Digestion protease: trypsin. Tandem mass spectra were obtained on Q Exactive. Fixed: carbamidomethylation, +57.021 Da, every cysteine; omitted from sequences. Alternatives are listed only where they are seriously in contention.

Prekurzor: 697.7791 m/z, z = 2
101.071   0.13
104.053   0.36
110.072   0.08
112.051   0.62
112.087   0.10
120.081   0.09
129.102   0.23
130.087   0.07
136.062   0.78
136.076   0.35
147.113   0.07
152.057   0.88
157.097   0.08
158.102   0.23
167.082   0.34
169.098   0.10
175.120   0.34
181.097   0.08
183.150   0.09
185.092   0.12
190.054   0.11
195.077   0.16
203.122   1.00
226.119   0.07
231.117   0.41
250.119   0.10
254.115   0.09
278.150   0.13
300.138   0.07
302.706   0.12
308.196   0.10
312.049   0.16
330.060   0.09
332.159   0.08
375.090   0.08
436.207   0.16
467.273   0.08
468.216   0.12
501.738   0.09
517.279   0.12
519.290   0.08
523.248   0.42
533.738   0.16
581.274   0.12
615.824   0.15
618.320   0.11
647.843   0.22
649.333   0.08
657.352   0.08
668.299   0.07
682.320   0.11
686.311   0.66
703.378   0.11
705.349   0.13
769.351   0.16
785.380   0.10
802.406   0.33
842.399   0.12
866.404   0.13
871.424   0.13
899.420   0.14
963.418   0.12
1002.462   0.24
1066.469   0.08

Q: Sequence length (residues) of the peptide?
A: It has 12 residues.

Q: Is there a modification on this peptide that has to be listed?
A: Yes, this peptide has phosphorylation on S4 and oxidation on M11.

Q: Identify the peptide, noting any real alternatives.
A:
1) MVMS(+79.97)PSTSATM(+15.99)R | 0.99

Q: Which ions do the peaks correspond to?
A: {"y1": 175.12, "y5": 581.27, "y6": 682.32, "y7": 769.35, "y8": 866.40, "b2": 231.12, "y6-64": 618.32, "y8-64": 802.41, "y9-98(2+)": 468.22, "y10-98": 1066.47, "y10-98(2+)": 533.74, "a2": 203.12, "imm(M)": 104.05, "imm(R-17)": 112.09}